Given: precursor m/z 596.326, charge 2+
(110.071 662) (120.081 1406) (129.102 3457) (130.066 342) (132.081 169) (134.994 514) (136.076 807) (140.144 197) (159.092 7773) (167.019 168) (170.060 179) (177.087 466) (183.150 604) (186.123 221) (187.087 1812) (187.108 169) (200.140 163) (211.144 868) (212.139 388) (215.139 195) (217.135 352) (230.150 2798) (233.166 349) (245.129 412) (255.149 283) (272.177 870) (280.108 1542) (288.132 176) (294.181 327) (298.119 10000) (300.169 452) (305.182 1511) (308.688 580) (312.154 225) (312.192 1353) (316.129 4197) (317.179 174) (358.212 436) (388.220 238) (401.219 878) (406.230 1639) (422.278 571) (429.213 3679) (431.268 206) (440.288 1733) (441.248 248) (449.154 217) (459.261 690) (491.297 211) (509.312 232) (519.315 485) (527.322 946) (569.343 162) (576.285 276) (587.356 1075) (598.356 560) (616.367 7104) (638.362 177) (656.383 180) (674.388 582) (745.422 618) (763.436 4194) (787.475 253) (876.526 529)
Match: [Acetyl]-SWLFPLTKSA - firm, 99%
Modifications: acetylation on the N-terminus | Chemical formula: C58H86N12O15 | Monoisotopic mass: 1190.6336 Da | Bonds covered: 7 of 9 | From protein: Vacuolar protein sorting-associated protein 37A (VPS37A, Q8NEZ2) | Measured neutral mass: 1190.637 Da
Explained peaks:
  177.087 y2
  305.182 y3
  406.230 y4
  519.315 y5
  616.367 y6
  308.688 y6++
  763.436 y7
  876.526 y8
  316.129 b2
  429.213 b3
  576.285 b4
  388.220 y4-H2O
  598.356 y6-H2O
  745.422 y7-H2O
  298.119 b2-H2O
  288.132 a2
  401.219 a3
  183.150 int(PL-CO)
  211.144 int(PL)
  212.139 int(TK-H2O)
  215.139 int(LT)
  217.135 int(FP-CO)
  230.150 int(TK)
  245.129 int(FP)
  272.177 int(WL-CO)
  294.181 int(PLT-H2O)
  300.169 int(WL)
  312.192 int(PLT)
  358.212 int(LFP)
  440.288 int(PLTK)
  459.261 int(FPLT)
  527.322 int(PLTKS)
  120.081 imm(F)
  159.092 imm(W)

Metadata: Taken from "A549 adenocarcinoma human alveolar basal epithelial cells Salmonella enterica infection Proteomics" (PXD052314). The study's record names Escherichia coli and Homo sapiens. Sample conditions: strain: A549; material: cells. Measurement was carried out with no protease digestion. Spectra from Orbitrap Exploris 480, fragmentation method HCD.